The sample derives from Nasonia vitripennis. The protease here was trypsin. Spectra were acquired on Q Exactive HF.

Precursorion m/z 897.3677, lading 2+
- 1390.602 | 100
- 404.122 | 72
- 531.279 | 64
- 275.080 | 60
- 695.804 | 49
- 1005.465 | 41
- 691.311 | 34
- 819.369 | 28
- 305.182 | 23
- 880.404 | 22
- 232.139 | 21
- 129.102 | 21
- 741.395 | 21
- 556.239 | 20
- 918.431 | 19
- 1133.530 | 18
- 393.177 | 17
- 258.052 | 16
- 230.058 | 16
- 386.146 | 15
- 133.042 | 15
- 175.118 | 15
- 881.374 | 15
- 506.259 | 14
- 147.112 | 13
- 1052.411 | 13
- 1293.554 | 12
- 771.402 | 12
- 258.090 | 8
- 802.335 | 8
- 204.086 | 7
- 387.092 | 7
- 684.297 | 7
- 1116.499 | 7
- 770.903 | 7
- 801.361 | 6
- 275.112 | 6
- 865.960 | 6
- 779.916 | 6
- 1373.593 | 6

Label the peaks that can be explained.
147.112 [y1], 305.182 [y3], 531.279 [y5], 691.311 [y6], 819.369 [y7], 918.431 [y8], 1005.465 [y9], 1133.530 [y10], 1293.554 [y11], 1390.602 [y12], 695.804 [y12^2], 275.080 [b2], 404.122 [b3], 129.102 [y1-H2O], 801.361 [y7-H2O], 802.335 [y7-NH3], 1116.499 [y10-NH3], 1373.593 [y12-NH3], 258.052 [b2-NH3], 387.092 [b3-NH3], 133.042 [a1], 258.090 [PC[Carbamidomethyl] internal], 386.146 [PC[Carbamidomethyl]Q internal]

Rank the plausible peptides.
C[Carbamidomethyl]NEPC[Carbamidomethyl]QSVQC[Carbamidomethyl]PEGTK
P(correct): 0.99

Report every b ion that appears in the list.
b2 and b3.